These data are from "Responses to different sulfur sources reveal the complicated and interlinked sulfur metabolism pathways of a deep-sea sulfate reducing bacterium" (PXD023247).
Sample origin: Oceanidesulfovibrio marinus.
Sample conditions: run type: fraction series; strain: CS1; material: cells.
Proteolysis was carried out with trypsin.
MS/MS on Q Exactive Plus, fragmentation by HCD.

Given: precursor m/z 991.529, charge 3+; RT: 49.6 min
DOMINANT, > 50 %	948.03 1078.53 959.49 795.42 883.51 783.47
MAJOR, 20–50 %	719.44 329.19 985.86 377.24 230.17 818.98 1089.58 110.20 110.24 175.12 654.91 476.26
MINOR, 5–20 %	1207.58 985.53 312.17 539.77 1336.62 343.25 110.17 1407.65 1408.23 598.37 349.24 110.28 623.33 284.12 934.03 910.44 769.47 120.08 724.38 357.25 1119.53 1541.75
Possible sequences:
1. (tmt)-LTLRPGQSLLEQAEEPADATFFPGR (confident)
Modified residues: a TMT 6/10/11-plex tag on the N-terminus
Calculated monoisotopic mass: 2971.5606 Da
Explained intensity: 76%
Bonds covered: 16 of 24
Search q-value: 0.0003
Source protein: Class II fructose-bisphosphate aldolase (DQK91_13080, A0A6P1ZFB1)
Cleavage: one end was not made by the enzyme
Stretches of unproven order: T2-R4, P5-L9, P16-A17, P23-G24
What each peak is: 175.12 y1 +R; 329.19 y3 +PG; 476.26 y4 +F; 623.33 y5 +F; 312.17 y5 2+; 724.38 y6 +T; 795.42 y7 +A; 910.44 y8 +D; 1078.53 y10 +PA; 539.77 y10 2+; 1207.58 y11 +E; 1336.62 y12 +E; 1407.65 y13 +A; 343.25 b1 +(tmt)-L; 357.25 b4 2+ +TLR; 598.37 b9 2+; 654.91 b10 2+ +L; 719.44 b11 2+ +E; 783.47 b12 2+ +Q; 818.98 b13 2+ +A; 883.51 b14 2+ +E; 948.03 b15 2+ +E; 1089.58 b18 2+ +PAD; 985.53 precursor-H2O 3+; 985.86 precursor-NH3 3+; 284.12 PAD internal; 120.08 immonium F; 230.17 tag ion